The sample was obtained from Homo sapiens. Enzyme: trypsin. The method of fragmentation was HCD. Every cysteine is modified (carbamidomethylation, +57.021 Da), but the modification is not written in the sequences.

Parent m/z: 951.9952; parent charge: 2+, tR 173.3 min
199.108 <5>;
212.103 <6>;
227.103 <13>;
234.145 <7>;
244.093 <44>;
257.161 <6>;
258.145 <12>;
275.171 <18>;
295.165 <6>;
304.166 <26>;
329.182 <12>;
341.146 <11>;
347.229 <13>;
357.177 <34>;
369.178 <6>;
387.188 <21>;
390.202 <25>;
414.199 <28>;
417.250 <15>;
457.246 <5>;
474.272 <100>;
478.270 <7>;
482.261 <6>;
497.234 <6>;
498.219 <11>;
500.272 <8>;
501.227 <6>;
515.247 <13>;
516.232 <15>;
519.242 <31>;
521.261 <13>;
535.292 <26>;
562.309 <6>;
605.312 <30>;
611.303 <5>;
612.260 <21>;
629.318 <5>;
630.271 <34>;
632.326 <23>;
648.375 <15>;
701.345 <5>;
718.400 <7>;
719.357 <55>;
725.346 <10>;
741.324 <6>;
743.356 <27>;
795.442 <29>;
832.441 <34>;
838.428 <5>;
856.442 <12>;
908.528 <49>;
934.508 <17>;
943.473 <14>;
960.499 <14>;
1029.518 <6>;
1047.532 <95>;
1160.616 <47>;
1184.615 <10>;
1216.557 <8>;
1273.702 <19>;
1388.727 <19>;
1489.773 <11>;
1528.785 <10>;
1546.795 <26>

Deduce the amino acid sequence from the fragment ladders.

For precursor m/z 951.9952 and charge 2+: neutral mass 1901.976 Da.

In the y series, reading runs from the C-terminus and begins at water plus a proton (19.018):
y2 275.171: +256.153 = perhaps K + Q (order unknown)
y3 390.202: +115.031 = D
y4 519.242: +129.040 = E
y5 632.326: +113.084 = L/I
y6 719.357: +87.031 = S
y7 832.441: +113.084 = L/I
y8 960.499: +128.058 = Q
y9 1047.532: +87.033 = S
y10 1160.616: +113.084 = L/I
y11 1273.702: +113.086 = L/I
y12 1388.727: +115.025 = D
y13 1489.773: +101.046 = T
y14 1546.795: +57.022 = G
MH+ minus the last y ion: 356.19 = an open gap

b ions in order from the N-terminus, measured from a proton (1.007):
b2 244.093: +243.086 = perhaps D + Q, or E + N, or G + W (order unknown)
b3 357.177: +113.084 = L/I
b4 414.199: +57.022 = G
b5 515.247: +101.048 = T
b6 630.271: +115.024 = D
b7 743.356: +113.085 = L/I
b8 856.442: +113.086 = L/I
b9 943.473: +87.031 = S
b11 1184.615: +241.142 = perhaps L/I + Q (order unknown)

Combined: [243.086]LGTDLLSQLSLED[256.153]. These steps give only the mass of each gap. Mass does not tell L from I, so L stands for either.

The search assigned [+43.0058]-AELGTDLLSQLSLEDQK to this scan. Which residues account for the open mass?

The gap of 243.086 is [+43.0058]-AE, calculated 243.086.
The gap of 256.153 is QK, calculated 256.154.
The peptide's calculated mass is 1901.958 Da.

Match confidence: 99%
Matched peaks:
mz,ion
275.171,y2
390.202,y3
519.242,y4
632.326,y5
719.357,y6
832.441,y7
960.499,y8
1047.532,y9
1160.616,y10
1273.702,y11
1388.727,y12
1489.773,y13
1546.795,y14
244.093,b2
357.177,b3
414.199,b4
515.247,b5
630.271,b6
743.356,b7
856.442,b8
943.473,b9
1184.615,b11
257.161,y2-H2O
258.145,y2-NH3
501.227,y4-H2O
701.345,y6-H2O
1029.518,y9-H2O
1528.785,y14-H2O
497.234,b5-H2O
612.260,b6-H2O
725.346,b7-H2O
838.428,b8-H2O
329.182,a3
387.188,int LGTD